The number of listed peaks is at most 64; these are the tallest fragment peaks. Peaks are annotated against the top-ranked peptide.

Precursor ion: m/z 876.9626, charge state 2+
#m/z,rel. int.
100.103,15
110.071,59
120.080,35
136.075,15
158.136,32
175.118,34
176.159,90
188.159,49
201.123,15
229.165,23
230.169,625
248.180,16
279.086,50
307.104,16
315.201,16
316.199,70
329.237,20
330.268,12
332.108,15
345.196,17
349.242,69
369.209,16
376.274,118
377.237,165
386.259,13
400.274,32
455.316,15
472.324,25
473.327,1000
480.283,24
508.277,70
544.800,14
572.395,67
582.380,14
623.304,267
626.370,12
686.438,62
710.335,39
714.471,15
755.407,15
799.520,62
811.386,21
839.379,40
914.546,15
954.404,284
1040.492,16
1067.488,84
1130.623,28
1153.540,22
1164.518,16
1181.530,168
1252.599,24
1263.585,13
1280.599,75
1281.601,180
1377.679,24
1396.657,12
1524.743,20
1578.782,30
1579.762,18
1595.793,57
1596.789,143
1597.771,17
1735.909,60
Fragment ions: y1 at 376.274, y2 at 473.327, y3 at 572.395, y4 at 686.438, y5 at 799.520, y6 at 914.546, y8 at 1130.623, b1 at 377.237, b2 at 508.277, b3 at 623.304, b4 at 710.335, b5 at 839.379, b6 at 954.404, b7 at 1067.488, b8 at 1181.530, b9 at 1280.599, y2-18 at 455.316, a1 at 349.242, a2 at 480.283, a5 at 811.386, a8 at 1153.540, a9 at 1252.599, DSE internal at 332.108, F immonium at 120.080, whole tag at 230.169
Ranked matches:
  (tmt)-FMDSEDINVPK(tmt)	99%
Theoretical neutral mass: 1751.9170 Da
Mass error: -3.6 ppm
Explained intensity: 72%
Bonds covered: 10 of 10
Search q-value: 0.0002
Taxon: Nematostella vectensis
Neutral mass: 1751.911 Da

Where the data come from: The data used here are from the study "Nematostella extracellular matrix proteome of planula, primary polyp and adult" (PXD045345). Biological source: Nematostella vectensis. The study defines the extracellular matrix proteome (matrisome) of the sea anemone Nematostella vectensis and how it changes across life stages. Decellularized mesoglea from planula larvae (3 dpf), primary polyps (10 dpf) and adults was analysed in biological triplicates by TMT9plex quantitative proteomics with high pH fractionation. The sample: material: decellularized mesoglea (extracellular matrix). The proteins had been digested by trypsin. Acquisition instrument: Q Exactive.